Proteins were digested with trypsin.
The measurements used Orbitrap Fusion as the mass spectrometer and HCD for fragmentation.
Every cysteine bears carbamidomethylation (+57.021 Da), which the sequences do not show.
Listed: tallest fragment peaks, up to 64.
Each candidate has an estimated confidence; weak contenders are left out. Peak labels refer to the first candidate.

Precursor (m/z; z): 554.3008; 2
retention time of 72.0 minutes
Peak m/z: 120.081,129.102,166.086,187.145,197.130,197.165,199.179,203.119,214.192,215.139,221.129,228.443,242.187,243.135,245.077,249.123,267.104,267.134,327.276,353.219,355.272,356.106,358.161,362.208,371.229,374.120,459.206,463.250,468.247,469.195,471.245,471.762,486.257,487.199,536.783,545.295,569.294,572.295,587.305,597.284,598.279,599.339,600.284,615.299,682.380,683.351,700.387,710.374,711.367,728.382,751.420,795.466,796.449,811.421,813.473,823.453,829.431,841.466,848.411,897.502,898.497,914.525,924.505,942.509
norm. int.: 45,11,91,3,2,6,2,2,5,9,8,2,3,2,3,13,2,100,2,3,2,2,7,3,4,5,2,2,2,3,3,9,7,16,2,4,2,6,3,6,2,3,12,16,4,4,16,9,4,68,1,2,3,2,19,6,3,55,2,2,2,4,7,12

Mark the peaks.
y1 +F = 166.086 | y2 +T = 267.134 | b2 +KI = 242.187 | b3 +E = 371.229 | b4 +D = 486.257 | b5 +E = 615.299 | b6 +L = 728.382 | b7 +I = 841.466 | b8 +T = 942.509 | b8²⁺ = 471.762 | y2-H2O = 249.123 | y3-H2O = 362.208 | y7-H2O = 848.411 | b3-H2O = 353.219 | b4-H2O = 468.247 | b5-H2O = 597.284 | b6-H2O = 710.374 | b7-H2O = 823.453 | b8-H2O = 924.505 | b8-NH3²⁺ = 463.250 | a2 = 214.192 | a5 = 587.305 | a6 = 700.387 | a7 = 813.473 | a8 = 914.525 | p-H2O²⁺ = 545.295 | int. IT-CO = 187.145 | int. IT-H2O = 197.130 | int. IT = 215.139 | int. IE = 243.135 | int. ED = 245.077 | int. EDE-H2O = 356.106 | int. IED = 358.161 | int. EDE = 374.120 | int. DELI = 471.245 | immonium F = 120.081

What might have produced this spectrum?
{"KIEDELITF": "almost certain, 99%"}

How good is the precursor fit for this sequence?
Expected m/z 554.3002; deviation +1.0 ppm.

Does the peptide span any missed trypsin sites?
1: after K1.

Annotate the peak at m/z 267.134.
The peak at m/z 267.134 comes from y2, that is, the last 2 residues (TF), charge 1+.

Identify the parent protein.
Collagen alpha-1(XIV) chain (Col14a1, A6HRH1), residues 1198 to 1206 (other genes whose proteins hold it: 1).